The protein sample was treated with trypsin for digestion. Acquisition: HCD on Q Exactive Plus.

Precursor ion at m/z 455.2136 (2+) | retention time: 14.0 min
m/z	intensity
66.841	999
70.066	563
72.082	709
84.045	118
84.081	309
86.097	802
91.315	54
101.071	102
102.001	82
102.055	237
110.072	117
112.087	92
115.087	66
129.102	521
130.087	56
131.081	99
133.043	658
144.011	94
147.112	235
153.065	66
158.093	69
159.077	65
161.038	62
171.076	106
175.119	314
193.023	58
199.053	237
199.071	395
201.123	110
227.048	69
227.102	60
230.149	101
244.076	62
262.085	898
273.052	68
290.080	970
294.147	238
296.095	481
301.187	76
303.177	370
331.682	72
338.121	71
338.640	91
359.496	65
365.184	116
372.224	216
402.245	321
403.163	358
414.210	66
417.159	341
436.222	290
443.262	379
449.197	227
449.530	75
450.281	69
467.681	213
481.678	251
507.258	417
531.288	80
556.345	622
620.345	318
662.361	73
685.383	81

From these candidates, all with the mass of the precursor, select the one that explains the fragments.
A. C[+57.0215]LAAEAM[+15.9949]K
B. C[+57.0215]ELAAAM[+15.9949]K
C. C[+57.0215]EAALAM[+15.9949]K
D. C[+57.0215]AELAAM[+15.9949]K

Option: B; peptide: C[+57.0215]ELAAAM[+15.9949]K. The number of matched b and y ions is 3 for A, 8 for B, 5 for C and 4 for D.

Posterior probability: 99%
Marked peaks: 290.080 b2+ | 262.085 a2+ | 86.097 L/I immonium | 133.043 a1+ | 556.345 y6-CH4SO+ | 129.102 y1-H2O+ | 507.258 y5+ | 443.262 y5-CH4SO+ | 403.163 b3+ | 620.345 y6+ | 84.081 K-NH3 immonium | 436.222 y4+ | 294.147 y2+ | 102.055 E immonium | 147.112 y1+ | 372.224 y4-CH4SO+ | 84.045 E-H2O immonium | 365.184 y3+ | 230.149 y2-CH4SO+ | 685.383 y7-CH4SO+ | 301.187 y3-CH4SO+ | 130.087 y1-NH3+